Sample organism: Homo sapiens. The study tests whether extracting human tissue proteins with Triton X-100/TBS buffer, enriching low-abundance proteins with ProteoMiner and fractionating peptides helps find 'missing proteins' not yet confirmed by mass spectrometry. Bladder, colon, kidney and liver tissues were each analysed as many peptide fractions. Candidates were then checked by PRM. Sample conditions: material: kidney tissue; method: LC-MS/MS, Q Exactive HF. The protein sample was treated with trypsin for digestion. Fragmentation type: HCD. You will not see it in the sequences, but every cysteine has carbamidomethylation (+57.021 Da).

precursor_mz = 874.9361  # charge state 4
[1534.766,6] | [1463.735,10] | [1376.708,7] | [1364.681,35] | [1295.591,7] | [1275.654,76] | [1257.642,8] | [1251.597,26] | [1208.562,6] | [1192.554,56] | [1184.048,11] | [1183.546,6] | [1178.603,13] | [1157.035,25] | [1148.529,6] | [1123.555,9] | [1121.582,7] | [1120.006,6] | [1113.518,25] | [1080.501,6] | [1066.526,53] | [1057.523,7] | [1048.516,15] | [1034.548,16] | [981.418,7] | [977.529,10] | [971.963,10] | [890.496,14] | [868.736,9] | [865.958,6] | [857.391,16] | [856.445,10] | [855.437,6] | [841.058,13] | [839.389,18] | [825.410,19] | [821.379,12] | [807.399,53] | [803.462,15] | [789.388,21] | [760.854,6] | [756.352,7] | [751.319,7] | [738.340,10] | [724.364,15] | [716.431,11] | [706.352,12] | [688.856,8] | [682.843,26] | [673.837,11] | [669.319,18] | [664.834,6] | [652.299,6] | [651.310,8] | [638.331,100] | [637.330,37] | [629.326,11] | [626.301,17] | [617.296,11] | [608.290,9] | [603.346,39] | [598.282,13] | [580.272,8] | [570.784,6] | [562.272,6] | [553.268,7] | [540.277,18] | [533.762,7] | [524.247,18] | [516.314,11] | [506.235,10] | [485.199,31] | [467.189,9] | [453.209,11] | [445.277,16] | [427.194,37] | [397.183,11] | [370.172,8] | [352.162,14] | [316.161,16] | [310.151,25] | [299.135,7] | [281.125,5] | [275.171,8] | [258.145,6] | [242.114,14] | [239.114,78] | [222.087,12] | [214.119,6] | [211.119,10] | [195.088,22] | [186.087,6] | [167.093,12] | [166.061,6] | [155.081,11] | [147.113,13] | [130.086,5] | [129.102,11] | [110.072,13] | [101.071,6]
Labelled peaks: Q immonium (101.071) | H immonium (110.072) | y1-H2O (129.102) | y1-NH3 (130.086) | y1 (147.113) | PG internal (155.081) | GQ internal (186.087) | HT-CO internal (211.119) | HT internal (239.114) | PGS internal (242.114) | y2-NH3 (258.145) | y2 (275.171) | PGSG internal (299.135) | HTA internal (310.151) | b3 (352.162) | PGTN internal (370.172) | PGSGQ internal (427.194) | y4 (445.277) | b4 (453.209) | PGTND internal (485.199) | b5-H2O (506.235) | y5 (516.314) | b5 (524.247) | b11 2+ (533.762) | PGSGQL internal (540.277) | b12-H2O 2+ (553.268) | b12 2+ (562.272) | PGTNDL internal (598.282) | y6 (603.346) | b13-H2O 2+ (617.296) | b13 2+ (626.301) | y14-H2O 2+ (629.326) | b6 (637.330) | y14 2+ (638.331) | b14-H2O 2+ (673.837) | b14 2+ (682.843) | y15 2+ (688.856) | b7-H2O (706.352) | y7 (716.431) | b7 (724.364) | y8 (803.462) | b8-H2O (807.399) | b8 (825.410) | y9 (890.496) | y10 (977.529) | y11 (1034.548) | y23-H2O 2+ (1057.523) | b11 (1066.526) | y12 (1121.582) | y13 (1178.603) | b13 (1251.597) | y14-H2O (1257.642) | y14 (1275.654) | b14 (1364.681) | y15 (1376.708) | y16 (1463.735) | y17 (1534.766)
Candidate: DVHTALSTPGSGQLPGTNDLASTPGSGSSSISAGLQK at M+1
Probability: 90%
Modified residues: none
Calculated mass: 3494.7125 Da
Matched intensity: 69%
Protein: Disabled homolog 2-interacting protein (DAB2IP, Q5VWQ8)
Taxon: Homo sapiens